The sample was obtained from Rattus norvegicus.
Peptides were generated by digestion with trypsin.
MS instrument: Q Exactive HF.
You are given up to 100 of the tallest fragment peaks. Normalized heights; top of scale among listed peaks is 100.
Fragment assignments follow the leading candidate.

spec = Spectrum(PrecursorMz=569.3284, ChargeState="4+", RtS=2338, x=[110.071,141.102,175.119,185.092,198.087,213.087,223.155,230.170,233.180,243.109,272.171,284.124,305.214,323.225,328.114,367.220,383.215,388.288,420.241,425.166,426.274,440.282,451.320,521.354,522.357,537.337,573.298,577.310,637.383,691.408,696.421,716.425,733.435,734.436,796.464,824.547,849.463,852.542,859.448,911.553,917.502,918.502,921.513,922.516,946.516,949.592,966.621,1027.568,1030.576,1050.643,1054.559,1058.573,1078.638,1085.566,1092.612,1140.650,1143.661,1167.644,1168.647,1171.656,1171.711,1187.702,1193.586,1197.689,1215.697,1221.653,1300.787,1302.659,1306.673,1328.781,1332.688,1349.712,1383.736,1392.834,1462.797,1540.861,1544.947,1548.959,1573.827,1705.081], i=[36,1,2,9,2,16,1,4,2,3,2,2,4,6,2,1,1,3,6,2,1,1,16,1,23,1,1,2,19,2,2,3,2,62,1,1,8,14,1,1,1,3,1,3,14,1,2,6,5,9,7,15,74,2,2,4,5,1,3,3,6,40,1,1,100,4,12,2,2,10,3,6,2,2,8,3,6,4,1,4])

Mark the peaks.
451.32 -> y1 +K[TMTpro]; 522.36 -> y2 +A; 637.38 -> y3 +D; 734.44 -> y4 +P; 849.46 -> y5 +D; 946.52 -> y6 +P; 420.24 -> b1 +[TMTpro]-D; 852.54 -> b2 +K[TMTpro]; 949.59 -> b3 +P; 1078.64 -> b4 +E; 1215.70 -> b5 +H; 1328.78 -> b6 +I; 1540.86 -> b8 +PD; 716.43 -> y4-H2O; 1197.69 -> b5-H2O; 824.55 -> a2; 1050.64 -> a4; 1187.70 -> a5; 1300.79 -> a6; 185.09 -> PD-CO internal; 213.09 -> PD internal; 284.12 -> PDA internal; 328.11 -> DPD internal; 425.17 -> PDPD internal; 796.46 -> K[TMTpro]PEH internal; 110.07 -> immonium H; 305.21 -> whole tag

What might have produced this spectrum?
[TMTpro]-DK[TMTpro]PEHIPDPDAK[TMTpro]
Estimated confidence: 99%
Lower-ranked matches: none in contention